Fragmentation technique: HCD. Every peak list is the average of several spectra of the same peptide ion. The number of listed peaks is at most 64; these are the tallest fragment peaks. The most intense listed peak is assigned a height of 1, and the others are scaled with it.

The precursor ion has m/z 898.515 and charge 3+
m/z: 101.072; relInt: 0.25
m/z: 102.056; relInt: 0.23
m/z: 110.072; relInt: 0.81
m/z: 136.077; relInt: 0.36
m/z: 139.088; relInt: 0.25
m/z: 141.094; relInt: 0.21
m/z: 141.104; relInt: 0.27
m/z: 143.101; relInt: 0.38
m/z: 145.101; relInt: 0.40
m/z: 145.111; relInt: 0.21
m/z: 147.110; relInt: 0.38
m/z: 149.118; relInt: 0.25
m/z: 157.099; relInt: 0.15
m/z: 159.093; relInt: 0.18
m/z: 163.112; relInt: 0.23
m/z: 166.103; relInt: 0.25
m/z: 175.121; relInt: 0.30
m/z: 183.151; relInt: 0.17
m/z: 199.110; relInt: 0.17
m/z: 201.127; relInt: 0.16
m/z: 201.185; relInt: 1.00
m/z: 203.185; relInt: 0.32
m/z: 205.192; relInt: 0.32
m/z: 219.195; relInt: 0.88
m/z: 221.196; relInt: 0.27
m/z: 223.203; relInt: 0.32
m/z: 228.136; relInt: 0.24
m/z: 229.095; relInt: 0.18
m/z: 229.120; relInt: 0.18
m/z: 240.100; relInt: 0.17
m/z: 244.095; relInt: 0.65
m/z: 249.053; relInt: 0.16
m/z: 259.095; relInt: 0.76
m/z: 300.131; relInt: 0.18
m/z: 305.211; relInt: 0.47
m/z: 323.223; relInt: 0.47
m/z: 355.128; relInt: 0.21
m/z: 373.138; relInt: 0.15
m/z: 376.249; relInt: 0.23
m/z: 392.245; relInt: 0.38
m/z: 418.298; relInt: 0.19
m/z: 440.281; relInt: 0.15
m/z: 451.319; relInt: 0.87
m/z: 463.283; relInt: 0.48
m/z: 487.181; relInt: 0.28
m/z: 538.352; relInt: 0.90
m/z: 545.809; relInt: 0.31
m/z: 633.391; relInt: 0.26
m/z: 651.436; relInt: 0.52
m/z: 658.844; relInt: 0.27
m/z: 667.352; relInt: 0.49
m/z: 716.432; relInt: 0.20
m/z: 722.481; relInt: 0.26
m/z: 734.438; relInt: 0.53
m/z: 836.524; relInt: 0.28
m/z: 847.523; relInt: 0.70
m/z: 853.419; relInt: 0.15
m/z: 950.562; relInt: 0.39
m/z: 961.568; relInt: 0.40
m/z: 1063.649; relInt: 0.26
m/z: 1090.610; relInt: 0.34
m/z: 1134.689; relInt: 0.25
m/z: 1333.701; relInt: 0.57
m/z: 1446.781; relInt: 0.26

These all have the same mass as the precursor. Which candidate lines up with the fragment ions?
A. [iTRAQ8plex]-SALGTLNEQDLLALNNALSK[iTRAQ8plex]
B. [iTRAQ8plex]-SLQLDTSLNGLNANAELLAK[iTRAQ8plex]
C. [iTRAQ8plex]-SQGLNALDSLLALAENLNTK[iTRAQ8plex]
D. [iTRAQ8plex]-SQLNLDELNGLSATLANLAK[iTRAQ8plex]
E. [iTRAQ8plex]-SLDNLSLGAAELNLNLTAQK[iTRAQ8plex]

Option A. The counts of b and y ions that match are 17 for A, 5 for B, 2 for C, 3 for D and 3 for E.

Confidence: 0.99
Fragment matches: 538.352: y(2), 451.319: y(1), 847.523: b(6), 1333.701: b(10), 734.438: b(5), 651.436: y(3), 463.283: b(2), 305.211: tag ion, 961.568: b(7), 950.562: y(6), 392.245: b(1), 1090.610: b(8), 836.524: y(5), 487.181: NEQD internal, 1063.649: y(7), 633.391: b(4), 722.481: y(4), 1446.781: b(11), 101.072: imm Q, 1134.689: y(8), 102.056: imm E, 355.128: EQD-H2O internal, 716.432: b(5)-H2O, 300.131: NNA internal, 373.138: EQD internal